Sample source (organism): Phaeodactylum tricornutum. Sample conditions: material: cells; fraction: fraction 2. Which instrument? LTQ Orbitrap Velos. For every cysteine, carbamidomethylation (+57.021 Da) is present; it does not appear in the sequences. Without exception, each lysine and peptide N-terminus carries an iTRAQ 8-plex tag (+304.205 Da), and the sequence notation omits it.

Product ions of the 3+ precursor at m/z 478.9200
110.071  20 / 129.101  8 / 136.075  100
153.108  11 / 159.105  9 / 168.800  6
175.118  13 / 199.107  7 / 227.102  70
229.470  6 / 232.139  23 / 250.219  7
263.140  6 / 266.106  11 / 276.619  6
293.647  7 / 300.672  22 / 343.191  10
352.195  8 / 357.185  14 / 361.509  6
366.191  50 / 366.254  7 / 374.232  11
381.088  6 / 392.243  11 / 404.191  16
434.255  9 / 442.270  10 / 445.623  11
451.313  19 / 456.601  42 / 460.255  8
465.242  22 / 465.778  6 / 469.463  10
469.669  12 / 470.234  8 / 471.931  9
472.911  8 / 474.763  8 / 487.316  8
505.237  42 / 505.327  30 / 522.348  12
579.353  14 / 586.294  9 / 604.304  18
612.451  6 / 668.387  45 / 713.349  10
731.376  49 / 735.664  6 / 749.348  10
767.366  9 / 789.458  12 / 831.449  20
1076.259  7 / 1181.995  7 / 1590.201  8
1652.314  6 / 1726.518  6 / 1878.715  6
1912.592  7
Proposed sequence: SIYYVTGDGR
How sure: almost certain, 99%
Modified residues: only the fixed ones | Monoisotopic mass: 1433.7457 Da | Precursor mass error: -5.3 ppm | Matched intensity: 37% | Bond coverage: 8 of 9 | Observed mass: 1433.738 Da | Order not fixed by the main ion series: G7-D8
Fragment matches:
- 136.075: Y immonium
- 668.387: b3
- 505.237: y5
- 505.327: b2
- 232.139: y2
- 831.449: b4
- 604.304: y6
- 404.191: y4
- 175.118: y1
- 392.243: b1
- 749.348: y7-H2O
- 767.366: y7
- 586.294: y6-H2O
- 487.316: b2-H2O
- 472.911: prec-H2O³⁺
- 293.647: y6-H2O²⁺